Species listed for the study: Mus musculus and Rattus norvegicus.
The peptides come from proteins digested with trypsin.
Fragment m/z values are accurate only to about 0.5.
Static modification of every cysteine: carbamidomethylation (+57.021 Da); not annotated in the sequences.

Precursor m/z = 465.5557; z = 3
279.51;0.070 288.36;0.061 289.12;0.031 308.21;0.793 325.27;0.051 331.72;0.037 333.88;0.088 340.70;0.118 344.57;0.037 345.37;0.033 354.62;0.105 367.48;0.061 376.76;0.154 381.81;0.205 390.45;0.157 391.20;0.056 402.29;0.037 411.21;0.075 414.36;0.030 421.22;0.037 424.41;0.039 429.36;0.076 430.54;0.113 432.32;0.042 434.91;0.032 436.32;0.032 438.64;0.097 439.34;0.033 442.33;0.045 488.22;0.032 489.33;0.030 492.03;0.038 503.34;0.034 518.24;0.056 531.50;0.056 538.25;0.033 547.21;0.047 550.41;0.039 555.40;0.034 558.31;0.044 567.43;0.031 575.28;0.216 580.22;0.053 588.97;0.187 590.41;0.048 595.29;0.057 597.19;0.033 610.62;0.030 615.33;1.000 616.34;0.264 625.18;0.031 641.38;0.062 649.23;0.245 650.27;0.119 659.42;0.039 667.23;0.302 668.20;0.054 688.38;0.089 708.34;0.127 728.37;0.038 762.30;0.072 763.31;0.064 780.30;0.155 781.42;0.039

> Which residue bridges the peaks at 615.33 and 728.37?
The gap equals 113.04 and corresponds to leucine or isoleucine (L/I), which has a residue mass of 113.08.

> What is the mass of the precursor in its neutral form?
Multiplying (m/z − 1.00728) by 3 gives a neutral mass of 1393.645 Da.

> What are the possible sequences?
1) AFSNCSLPQGWK (0.99)

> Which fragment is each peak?
518.24 -> y4; 615.33 -> y5; 308.21 -> y5++; 728.37 -> y6; 588.97 -> y10++; 580.22 -> b5; 667.23 -> b6; 780.30 -> b7; 649.23 -> b6-H2O; 381.81 -> b7-H2O++; 390.45 -> y3 or b7++; 616.34 -> y5 M+1; 650.27 -> b6-H2O M+1; 668.20 -> b6 M+1; 781.42 -> b7 M+1

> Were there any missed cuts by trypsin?
No missed cleavages.

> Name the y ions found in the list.
y4, y5, y6 and y10.